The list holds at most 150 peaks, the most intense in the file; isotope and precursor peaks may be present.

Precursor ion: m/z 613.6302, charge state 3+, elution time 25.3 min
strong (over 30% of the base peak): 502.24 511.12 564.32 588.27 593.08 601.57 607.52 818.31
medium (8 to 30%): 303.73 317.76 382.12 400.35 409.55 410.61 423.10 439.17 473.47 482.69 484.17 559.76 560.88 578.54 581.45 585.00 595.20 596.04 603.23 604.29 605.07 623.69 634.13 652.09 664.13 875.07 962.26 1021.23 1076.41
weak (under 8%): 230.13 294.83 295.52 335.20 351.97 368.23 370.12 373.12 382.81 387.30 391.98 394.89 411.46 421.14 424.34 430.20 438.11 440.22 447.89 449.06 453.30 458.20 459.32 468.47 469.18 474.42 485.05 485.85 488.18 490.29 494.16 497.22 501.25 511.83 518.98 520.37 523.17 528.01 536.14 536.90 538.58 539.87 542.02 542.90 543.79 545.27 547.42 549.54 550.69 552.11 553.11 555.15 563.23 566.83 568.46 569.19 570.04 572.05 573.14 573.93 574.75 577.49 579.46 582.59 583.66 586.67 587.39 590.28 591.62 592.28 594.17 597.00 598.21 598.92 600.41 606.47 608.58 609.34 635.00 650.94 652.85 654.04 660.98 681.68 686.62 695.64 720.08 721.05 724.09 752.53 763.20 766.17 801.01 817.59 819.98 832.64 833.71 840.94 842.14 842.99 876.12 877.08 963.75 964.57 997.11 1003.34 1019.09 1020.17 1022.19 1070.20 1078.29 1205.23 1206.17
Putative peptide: [TMT6plex]-LGPHEGGSGPGAGSGGC[Carbamidomethyl]R (high, 99%)
Molecular formula: C71[13C]4H120N25[15N]O26S; Precursor error: -0.3 ppm; Matched intensity: 58%; Bonds covered: 12 of 17; Protein: Voltage-gated potassium channel KCNC4 (Kcnc4, Q8R1C0); Protein positions: 193-210; Stretches of unproven order: L1-P3, G15-R18
What each peak is:
* 317.76 = b4++
* 382.12 = b2-H2O or b5++
* 409.55 = y9++
* 410.61 = b6++
* 438.11 = y10++
* 439.17 = b7++
* 449.06 = y4
* 482.69 = b8++
* 497.22 = b3
* 502.24 = b9-H2O++
* 511.12 = b9++
* 536.14 = y5
* 538.58 = y13++
* 559.76 = b10++
* 588.27 = b11++
* 593.08 = y6
* 594.17 = y6 isotope
* 603.23 = y14++
* 607.52 = parent-H2O+++
* 623.69 = b12++
* 634.13 = b4
* 635.00 = b4 isotope
* 652.09 = b13++
* 664.13 = y7
* 721.05 = y8
* 763.20 = b5
* 818.31 = y9
* 875.07 = y10
* 876.12 = y10 isotope
* 962.26 = y11
* 1021.23 = b9
* 1022.19 = b9 isotope
* 1076.41 = y13
* 1205.23 = y14
* 1206.17 = y14 isotope

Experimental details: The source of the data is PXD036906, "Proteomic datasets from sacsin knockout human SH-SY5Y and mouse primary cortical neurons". Origin (species): Mus musculus. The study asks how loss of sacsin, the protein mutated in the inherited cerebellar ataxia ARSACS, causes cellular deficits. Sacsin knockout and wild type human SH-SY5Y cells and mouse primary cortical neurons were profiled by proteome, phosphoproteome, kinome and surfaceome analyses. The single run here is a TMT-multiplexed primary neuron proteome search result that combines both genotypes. Protease for the digest: trypsin. The fragments were produced by CID. The fragment scans are low resolution (about ±0.5 m/z).